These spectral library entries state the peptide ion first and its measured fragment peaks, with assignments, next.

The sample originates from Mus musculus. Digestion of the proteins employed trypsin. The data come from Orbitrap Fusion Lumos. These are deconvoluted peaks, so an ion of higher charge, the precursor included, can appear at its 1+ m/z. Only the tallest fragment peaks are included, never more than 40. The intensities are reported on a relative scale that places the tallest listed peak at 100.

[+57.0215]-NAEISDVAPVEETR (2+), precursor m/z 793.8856
147.113 10
172.071 7 b1
173.092 13
178.054 8
215.114 26 a2
226.082 9 b2-NH3
228.135 11
243.109 49 b2
260.197 26
276.166 7 y2
300.156 17
334.140 7
355.126 21 b3-NH3
359.267 16
362.171 8
369.178 9
371.193 36
372.152 46 b3
387.190 8
417.178 9
423.260 12
433.211 7
435.188 62
474.293 12
485.237 8 b4
494.296 8
506.261 35
516.247 22 y4-H2O
534.257 68 y4
565.340 9
621.363 15
647.340 9
730.374 39 y6
801.411 40 y7
900.480 36 y8
1015.506 23 y9
1102.537 100 y10
1175.527 15
1215.622 54 y11
1344.664 41 y12
Estimated probability: 85%

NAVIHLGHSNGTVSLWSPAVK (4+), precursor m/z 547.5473
158.092 13 a2
159.092 58 immonium W
169.097 18 internal PA
173.129 16
178.053 39
186.087 21 b2
246.182 16 y2
256.129 17 internal SPA
268.166 13 internal PAV
285.156 34 b3
333.193 17
335.684 13 y6-NH3 2+
389.184 10
414.272 77 y4
449.170 14
501.305 58 y5
560.281 50
583.797 11
648.300 51
659.347 11
687.382 85 y6
786.365 10
800.464 13 y7
822.429 18
844.524 11
887.498 26 y8
972.465 10
1085.547 18
1093.503 20
1093.662 89
1100.561 22 b11
1156.589 25
1173.617 12 a12
1183.600 100 b12-H2O
1201.611 38 b12
1262.588 14
1282.667 27 b13-H2O
1351.677 13
1369.698 81 b14-H2O
1387.711 20 b14
Estimated probability: 99%